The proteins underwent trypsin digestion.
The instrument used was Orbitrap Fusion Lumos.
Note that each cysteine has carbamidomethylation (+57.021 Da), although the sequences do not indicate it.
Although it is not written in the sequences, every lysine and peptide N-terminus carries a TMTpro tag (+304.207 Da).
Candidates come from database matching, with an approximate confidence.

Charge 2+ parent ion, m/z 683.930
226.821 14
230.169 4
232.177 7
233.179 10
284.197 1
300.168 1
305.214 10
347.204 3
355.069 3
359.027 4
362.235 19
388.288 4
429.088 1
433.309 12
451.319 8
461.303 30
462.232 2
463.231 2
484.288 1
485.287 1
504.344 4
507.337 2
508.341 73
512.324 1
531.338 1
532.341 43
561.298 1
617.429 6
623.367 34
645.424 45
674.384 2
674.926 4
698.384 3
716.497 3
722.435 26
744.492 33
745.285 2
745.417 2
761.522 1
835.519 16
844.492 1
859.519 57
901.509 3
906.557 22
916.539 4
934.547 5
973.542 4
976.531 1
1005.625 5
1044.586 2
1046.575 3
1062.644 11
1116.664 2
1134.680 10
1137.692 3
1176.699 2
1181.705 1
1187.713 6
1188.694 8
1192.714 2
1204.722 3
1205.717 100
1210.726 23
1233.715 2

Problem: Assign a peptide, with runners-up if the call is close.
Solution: GVALVDGK
How sure: firm, 99%

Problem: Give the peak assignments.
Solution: y1 +K 451.319 | y2 +G 508.341 | y3 +D 623.367 | y4 +V 722.435 | y5 +L 835.519 | y6 +A 906.557 | y7 +V 1005.625 | b1 +G 362.235 | b2 +V 461.303 | b3 +A 532.341 | b4 +L 645.424 | b5 +V 744.492 | b6 +D 859.519 | b7 +G 916.539 | a2 433.309 | a3 504.344 | a4 617.429 | a5 716.497 | p-H2O++ 674.926 | VAL internal 284.197 | cleaved tag 305.214

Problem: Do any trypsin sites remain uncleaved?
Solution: There are none.

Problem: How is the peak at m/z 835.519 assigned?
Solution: m/z 835.519 = y5; the last 5 residues (LVDGK), charge 1+.

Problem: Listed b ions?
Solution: b1, b2, b3, b4, b5, b6 and b7.

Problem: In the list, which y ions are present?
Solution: y1, y2, y3, y4, y5, y6 and y7.